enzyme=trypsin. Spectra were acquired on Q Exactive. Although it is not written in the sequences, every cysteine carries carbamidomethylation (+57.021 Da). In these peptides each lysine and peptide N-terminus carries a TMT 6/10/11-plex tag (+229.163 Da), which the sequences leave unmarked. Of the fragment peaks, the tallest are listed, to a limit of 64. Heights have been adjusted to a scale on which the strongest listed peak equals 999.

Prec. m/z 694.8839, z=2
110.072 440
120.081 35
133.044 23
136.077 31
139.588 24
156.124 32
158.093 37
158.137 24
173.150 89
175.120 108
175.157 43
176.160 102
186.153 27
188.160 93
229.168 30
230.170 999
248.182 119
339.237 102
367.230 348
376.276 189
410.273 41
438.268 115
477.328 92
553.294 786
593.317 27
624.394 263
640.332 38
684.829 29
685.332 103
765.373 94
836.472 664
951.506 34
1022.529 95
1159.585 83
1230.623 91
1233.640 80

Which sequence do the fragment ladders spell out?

The precursor is at m/z 694.8839, its charge is 2+, and its neutral mass is 1387.753 Da.

y series, reading in from the C-terminus, initial value water plus a proton (19.018):
y1 376.276: +357.258 = K(+229.16)
y2 477.328: +101.052 = T
y3 624.394: +147.066 = F
y5 836.472: +212.078 = a mass that would fit D + P
y6 951.506: +115.034 = D
y7 1022.529: +71.023 = A
Delta (MH+ - last y): 366.23 = H with the terminal +229.16

The b ions, taken from the N-terminus, build up from a proton (1.007):
b1 367.230: +366.223 = H with the terminal +229.16
b2 438.268: +71.038 = A
b3 553.294: +115.026 = D
b5 765.373: +212.079 = a mass that would fit D + P
From the last b ion to the whole peptide (MH+, less water): 605.38 = a gap, left open

The steps fix HAD[212.079 Da]FTK, where a mass stands for residues that they leave open.

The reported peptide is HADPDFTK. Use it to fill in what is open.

PD weighs 212.080, for the gap of 212.079.
Calculated mass 1387.750 Da; observed 1387.753 Da.

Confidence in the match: 99%
Fragment ions:
ion	m/z
y1	376.276
y2	477.328
y3	624.394
y5	836.472
y6	951.506
y7	1022.529
b1	367.230
b2	438.268
b3	553.294
b5	765.373
a1	339.237
a2	410.273
imm(H)	110.072
imm(F)	120.081
intact tag	230.170